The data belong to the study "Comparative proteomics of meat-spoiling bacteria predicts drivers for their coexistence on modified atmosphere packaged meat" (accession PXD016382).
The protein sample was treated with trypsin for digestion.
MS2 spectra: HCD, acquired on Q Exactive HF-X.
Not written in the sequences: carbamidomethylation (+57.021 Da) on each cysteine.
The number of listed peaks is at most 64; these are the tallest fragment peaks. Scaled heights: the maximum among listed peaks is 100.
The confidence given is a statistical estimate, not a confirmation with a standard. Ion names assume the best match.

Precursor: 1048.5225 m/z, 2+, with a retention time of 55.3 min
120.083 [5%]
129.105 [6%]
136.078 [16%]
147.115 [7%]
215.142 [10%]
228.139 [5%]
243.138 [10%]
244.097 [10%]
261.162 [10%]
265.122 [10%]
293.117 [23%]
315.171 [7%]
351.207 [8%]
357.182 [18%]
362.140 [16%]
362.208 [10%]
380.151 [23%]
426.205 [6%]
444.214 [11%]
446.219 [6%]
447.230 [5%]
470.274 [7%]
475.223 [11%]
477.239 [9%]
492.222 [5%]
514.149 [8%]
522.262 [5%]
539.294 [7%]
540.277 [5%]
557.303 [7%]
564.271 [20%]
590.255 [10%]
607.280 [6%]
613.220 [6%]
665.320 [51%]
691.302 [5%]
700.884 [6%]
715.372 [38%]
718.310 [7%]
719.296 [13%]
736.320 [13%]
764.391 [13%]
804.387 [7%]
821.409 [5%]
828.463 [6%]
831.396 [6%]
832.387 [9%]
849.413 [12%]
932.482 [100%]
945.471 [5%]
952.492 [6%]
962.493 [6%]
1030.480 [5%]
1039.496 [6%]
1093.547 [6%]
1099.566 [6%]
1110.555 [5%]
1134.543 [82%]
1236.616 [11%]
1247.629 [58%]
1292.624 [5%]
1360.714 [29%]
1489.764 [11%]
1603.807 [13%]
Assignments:
y_1	147.115
y_2	261.162
y_3	362.208
y_4	477.239
y_5	564.271
y_6	665.320
y_7	764.391
y_9	932.482
y_11	1134.543
y_12	1247.629
y_13	1360.714
y_14	1489.764
y_15	1603.807
b_2	293.117
b_3	380.151
b_5	607.280
b_6	736.320
b_7	849.413
b_8	962.493
y_1-H2O	129.105
y_10-NH3	1030.480
b_3-H2O	362.140
b_4-H2O	475.223
b_5-NH3	590.255
b_6-H2O	718.310
b_6-NH3	719.296
b_7-H2O	831.396
b_7-NH3	832.387
b_8-NH3	945.471
a_2	265.122
internal-EL-CO	215.142
internal-LN	228.139
internal-EL	243.138
internal-NE	244.097
internal-SLN	315.171
internal-LNE	357.182
internal-ESLN	444.214
Imm-Y	136.078
Assignment: YESLNELLSDPAVTSDTNK, 99%
Modified residues: none
Molecular formula: C89H142N22O36
Calculated mass: 2094.9957 Da
Bond coverage: 15 of 18
Protein's organism: Brochothrix thermosphacta
Observed mass: 2095.030 Da